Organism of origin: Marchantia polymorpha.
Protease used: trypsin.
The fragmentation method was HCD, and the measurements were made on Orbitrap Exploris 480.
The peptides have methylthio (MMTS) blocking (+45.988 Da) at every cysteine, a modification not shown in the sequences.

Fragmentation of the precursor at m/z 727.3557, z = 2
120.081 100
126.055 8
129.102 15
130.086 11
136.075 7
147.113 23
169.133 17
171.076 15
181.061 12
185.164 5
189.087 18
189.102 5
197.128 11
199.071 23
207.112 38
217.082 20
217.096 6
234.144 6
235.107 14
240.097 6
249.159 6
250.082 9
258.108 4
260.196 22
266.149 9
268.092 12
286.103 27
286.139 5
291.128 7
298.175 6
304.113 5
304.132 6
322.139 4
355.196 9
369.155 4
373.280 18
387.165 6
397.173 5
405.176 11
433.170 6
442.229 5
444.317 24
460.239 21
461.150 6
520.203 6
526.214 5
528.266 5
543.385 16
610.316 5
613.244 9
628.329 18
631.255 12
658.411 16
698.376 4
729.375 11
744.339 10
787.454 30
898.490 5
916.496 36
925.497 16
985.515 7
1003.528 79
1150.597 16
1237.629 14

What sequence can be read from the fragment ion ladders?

With a charge of 2+, the precursor at m/z 727.3557 amounts to 1452.697 Da as a neutral molecule.

y ions, from the C-terminus, starting at water plus a proton (19.018):
y1 147.113: +128.095 = K
y2 260.196: +113.083 = L/I
y3 373.280: +113.084 = L/I
y4 444.317: +71.037 = A
y5 543.385: +99.068 = V
y6 658.411: +115.026 = D
y7 787.454: +129.043 = E
y8 916.496: +129.042 = E
y9 1003.528: +87.032 = S
y10 1150.597: +147.069 = F
y11 1237.629: +87.032 = S
Delta mass, final y ion to intact peptide (MH+): 216.08 = tentatively D + T, or E + S, order unknown

b series, read from the N-terminus, beginning at a proton (1.007):
b2 217.082: +216.075 = tentatively D + T, or E + S, order unknown
b3 304.113: +87.031 = S

The steps fix <gap 216.075>SFSEEDVALLK, where a mass stands for residues that they leave open. L = Leu or Ile.

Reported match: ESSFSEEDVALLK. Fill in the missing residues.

The gap of 216.075 is ES, calculated 216.075.
The whole peptide comes to 1452.698 Da, against 1452.697 measured.

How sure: near certain
Explained peaks: immonium F at 120.081, y1-H2O at 129.102, y1-NH3 at 130.086, y1 at 147.113, a2 at 189.087, b2-H2O at 199.071, int. SF-CO at 207.112, b2 at 217.082, int. SF-H2O at 217.096, int. SF at 235.107, y2 at 260.196, b3-H2O at 286.103, int. DVA at 286.139, b3 at 304.113, int. SSF at 322.139, y3 at 373.280, b4-H2O at 433.170, y4 at 444.317, int. SEED at 461.150, b5-H2O at 520.203, y5 at 543.385, y11-H2O^2 at 610.316, y6 at 658.411, y7 at 787.454, y8-H2O at 898.490, y8 at 916.496, y9-H2O at 985.515, y9 at 1003.528, y10 at 1150.597, y11 at 1237.629
Probable second peptide in the scan: ISPSAVIETPVSAPVTPAPESK, 3+, precursor 726.39. Ions: y2 at 234.144, b3 at 298.175, y4 at 460.239, y6 at 628.329, y7 at 729.375, y9 at 925.497